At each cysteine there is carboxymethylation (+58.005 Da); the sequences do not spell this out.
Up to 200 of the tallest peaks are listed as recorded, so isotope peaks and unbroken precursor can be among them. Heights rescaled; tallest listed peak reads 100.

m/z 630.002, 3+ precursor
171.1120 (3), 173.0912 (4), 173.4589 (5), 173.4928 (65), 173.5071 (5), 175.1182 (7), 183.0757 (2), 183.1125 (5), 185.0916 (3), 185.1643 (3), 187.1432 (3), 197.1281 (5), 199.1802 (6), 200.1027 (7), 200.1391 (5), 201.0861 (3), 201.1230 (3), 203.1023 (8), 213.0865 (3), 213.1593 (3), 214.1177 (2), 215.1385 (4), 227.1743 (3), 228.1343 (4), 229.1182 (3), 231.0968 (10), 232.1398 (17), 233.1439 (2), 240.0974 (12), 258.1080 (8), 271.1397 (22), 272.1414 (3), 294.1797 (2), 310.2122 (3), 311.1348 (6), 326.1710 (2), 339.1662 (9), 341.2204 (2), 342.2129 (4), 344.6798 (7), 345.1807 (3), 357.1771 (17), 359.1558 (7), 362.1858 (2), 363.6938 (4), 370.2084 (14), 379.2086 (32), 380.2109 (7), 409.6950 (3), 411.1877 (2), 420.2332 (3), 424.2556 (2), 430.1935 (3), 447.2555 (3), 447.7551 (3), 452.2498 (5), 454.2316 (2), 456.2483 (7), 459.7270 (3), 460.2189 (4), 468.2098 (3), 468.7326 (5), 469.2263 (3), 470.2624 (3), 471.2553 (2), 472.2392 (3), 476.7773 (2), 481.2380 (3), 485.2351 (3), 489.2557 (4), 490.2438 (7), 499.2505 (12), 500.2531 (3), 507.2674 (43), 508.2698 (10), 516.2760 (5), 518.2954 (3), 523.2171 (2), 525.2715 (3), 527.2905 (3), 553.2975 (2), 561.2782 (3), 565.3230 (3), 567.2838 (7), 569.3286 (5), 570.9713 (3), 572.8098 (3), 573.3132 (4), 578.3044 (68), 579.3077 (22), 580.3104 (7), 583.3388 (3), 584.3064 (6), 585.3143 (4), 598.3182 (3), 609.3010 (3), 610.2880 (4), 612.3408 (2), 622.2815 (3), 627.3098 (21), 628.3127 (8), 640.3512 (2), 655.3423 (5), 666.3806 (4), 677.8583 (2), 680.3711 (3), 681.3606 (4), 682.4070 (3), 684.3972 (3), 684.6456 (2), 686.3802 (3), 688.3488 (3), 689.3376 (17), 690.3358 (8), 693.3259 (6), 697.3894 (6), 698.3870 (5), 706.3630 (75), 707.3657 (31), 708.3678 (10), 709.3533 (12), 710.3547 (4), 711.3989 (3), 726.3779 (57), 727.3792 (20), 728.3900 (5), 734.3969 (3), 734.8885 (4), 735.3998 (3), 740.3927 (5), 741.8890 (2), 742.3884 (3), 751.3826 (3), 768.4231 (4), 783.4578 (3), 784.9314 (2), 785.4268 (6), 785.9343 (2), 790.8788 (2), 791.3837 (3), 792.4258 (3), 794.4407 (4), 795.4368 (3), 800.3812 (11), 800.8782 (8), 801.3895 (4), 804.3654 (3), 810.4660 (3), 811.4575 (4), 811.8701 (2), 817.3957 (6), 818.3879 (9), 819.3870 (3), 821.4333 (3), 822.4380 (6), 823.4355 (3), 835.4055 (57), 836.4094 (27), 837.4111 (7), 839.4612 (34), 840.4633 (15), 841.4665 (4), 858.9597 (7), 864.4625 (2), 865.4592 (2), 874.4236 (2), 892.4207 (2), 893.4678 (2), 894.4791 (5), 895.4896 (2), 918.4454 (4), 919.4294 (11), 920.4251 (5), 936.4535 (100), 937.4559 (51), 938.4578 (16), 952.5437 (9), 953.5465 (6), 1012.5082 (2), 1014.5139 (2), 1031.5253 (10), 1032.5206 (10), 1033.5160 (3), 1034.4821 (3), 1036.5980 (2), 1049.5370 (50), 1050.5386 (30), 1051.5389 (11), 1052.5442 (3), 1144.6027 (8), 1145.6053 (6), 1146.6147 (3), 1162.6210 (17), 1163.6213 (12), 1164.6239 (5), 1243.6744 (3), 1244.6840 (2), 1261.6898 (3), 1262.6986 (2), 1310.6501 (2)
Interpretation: AAQVEQVLLTEQAQFGR
Reliability: 0.99
Formula: C82H134N24O27
Calculated monoisotopic mass: 1886.9850 Da
Observed mass: 1886.984 Da
Stretches of unproven order: A1-Q3
Identified fragments: 936.45 is y8; 706.36 is y6; 578.30 is y5; 835.41 is y7; 726.38 is b7; 937.46 is y8 isotope; 1049.54 is y9; 507.27 is y4; 839.46 is b8; 379.21 is y3; 707.37 is y6 isotope; 1050.54 is y9 isotope; 836.41 is y7 isotope; 271.14 is b3; 579.31 is y5 isotope; 627.31 is b6; 727.38 is b7 isotope; 689.34 is y6-NH3; 357.18 is internal-QVE; 1162.62 is y10; 232.14 is y2; 938.46 is y8 2nd isotope; 840.46 is b8 isotope; 370.21 is b4; 1163.62 is y10 isotope; 240.10 is internal-EQ-H2O; 709.35 is b7-NH3; 499.25 is b5; 919.43 is y8-NH3; 1051.54 is y9 2nd isotope; 708.37 is y6 2nd isotope; 1031.53 is y9-H2O; 508.27 is y4 isotope; 1032.52 is y9-H2O isotope; 231.10 is internal-TE; 952.54 is b9; 339.17 is internal-QVE-H2O; 1144.60 is y10-H2O; 258.11 is internal-EQ; 628.31 is b6 isotope; 203.10 is internal-TE-CO; 690.34 is y6-NH3 isotope; 837.41 is y7 2nd isotope; 359.16 is internal-TEQ; 380.21 is y3 isotope; 200.10 is internal-AQ; 456.25 is internal-VEQV; 175.12 is y1; 490.24 is y4-NH3; 580.31 is y5 2nd isotope; 822.44 is b8-NH3; 1145.61 is y10-H2O isotope; 953.55 is b9 isotope; 199.18 is internal-LL-CO; 817.40 is y7-H2O; 1164.62 is y10 2nd isotope; 920.43 is y8-NH3 isotope; 698.39 is a7; 468.73 is y8++; 200.14 is internal-QV-CO; 197.13 is internal-LT-H2O; 841.47 is b8 2nd isotope; 342.21 is a4; 710.35 is b7-NH3 isotope; 610.29 is b6-NH3; 228.13 is internal-QV; 460.22 is y8-NH3++; 918.45 is y8-H2O; 489.26 is y4-H2O; 215.14 is internal-LT; 573.31 is y10-H2O++ isotope; 1261.69 is y11; 500.25 is b5 isotope; 572.81 is y10-H2O++; 1033.52 is y9-H2O 2nd isotope; 525.27 is y9++; 227.17 is internal-LL; 481.24 is b5-H2O; 485.24 is internal-QVEQ; 470.26 is internal-EQVL; 229.12 is internal-VE; 409.70 is y7-NH3++; 187.14 is internal-LT-CO; 823.44 is b8-NH3 isotope; 201.12 is internal-VE-CO; 751.38 is y13-NH3++; 561.28 is y5-NH3; 430.19 is internal-TEQA; 213.09 is internal-TE-H2O; 185.16 is internal-VL-CO; 272.14 is b3 isotope; 459.73 is y8-H2O++; 472.24 is internal-LTEQ; 1052.54 is y9 3rd isotope; 213.16 is internal-VL; 1243.67 is y11-H2O; 609.30 is b6-H2O; 1146.61 is y10-H2O 2nd isotope; 471.26 is a5; 341.22 is internal-QVL; 1244.68 is y11-H2O isotope; 362.19 is y3-NH3; 1262.70 is y11 isotope; 233.14 is y2 isotope; 864.46 is y15-H2O++

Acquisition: Sample organism: Sus scrofa. The proteins underwent trypsin digestion. MS used: Orbitrap Fusion.